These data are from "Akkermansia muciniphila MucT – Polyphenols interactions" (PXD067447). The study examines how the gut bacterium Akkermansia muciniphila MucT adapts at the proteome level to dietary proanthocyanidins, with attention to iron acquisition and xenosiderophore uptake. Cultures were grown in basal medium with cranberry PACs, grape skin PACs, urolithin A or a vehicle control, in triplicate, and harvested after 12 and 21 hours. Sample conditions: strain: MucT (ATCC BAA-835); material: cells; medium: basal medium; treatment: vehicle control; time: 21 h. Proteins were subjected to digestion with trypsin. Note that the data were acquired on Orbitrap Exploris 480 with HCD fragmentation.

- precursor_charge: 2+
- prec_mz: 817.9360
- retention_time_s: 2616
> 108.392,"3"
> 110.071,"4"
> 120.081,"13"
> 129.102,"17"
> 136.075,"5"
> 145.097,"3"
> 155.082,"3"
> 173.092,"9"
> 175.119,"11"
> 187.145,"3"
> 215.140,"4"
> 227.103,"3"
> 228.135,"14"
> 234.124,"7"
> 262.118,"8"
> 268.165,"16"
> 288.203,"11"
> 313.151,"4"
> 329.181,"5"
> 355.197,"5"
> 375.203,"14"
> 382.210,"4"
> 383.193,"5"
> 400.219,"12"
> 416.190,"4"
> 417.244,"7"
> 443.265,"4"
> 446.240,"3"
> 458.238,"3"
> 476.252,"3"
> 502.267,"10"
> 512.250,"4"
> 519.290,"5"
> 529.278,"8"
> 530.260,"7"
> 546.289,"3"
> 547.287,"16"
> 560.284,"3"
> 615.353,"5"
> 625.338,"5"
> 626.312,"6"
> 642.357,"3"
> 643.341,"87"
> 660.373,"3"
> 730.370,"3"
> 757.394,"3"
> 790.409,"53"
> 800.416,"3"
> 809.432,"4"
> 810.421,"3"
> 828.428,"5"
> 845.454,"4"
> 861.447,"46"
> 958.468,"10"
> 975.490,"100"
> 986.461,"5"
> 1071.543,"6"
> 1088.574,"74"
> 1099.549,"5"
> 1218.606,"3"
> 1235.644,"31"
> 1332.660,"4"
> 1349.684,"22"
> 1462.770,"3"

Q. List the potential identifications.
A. ATLNFLNAFPEEIR
How sure: fairly confident, 90%

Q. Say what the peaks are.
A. 975.490 [y(8)+], 643.341 [y(5)+], 1088.574 [y(9)+], 790.409 [y(6)+], 861.447 [y(7)+], 1235.644 [y(10)+], 1349.684 [y(11)+], 268.165 [b(3)-H2O+], 547.287 [b(5)+], 375.203 [LNF internal], 228.135 [LN internal], 120.081 [immonium F], 400.219 [b(4)+], 175.119 [y(1)+], 288.203 [y(2)+], 958.468 [y(8)-NH3+], 173.092 [b(2)+], 529.278 [b(5)-H2O+], 262.118 [NF internal], 234.124 [NF-CO internal], 530.260 [b(5)-NH3+], 417.244 [y(3)+], 626.312 [y(5)-NH3+], 329.181 [TLN internal], 519.290 [a(5)+], 383.193 [b(4)-NH3+], 828.428 [b(8)-NH3+], 845.454 [b(8)+], 215.140 [TL internal], 382.210 [b(4)-H2O+], 1332.660 [y(11)-NH3+], 642.357 [b(6)-H2O+], 476.252 [TLNF internal], 446.240 [FLNA internal], 145.097 [a(2)+], 546.289 [y(4)+], 757.394 [b(7)-NH3+], 660.373 [b(6)+], 187.145 [TL-CO internal], 155.082 [b(2)-H2O+], 1462.770 [y(12)+], 1218.606 [b(11)+], 227.103 [PE internal]

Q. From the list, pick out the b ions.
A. b2, b4, b5, b6, b8 and b11.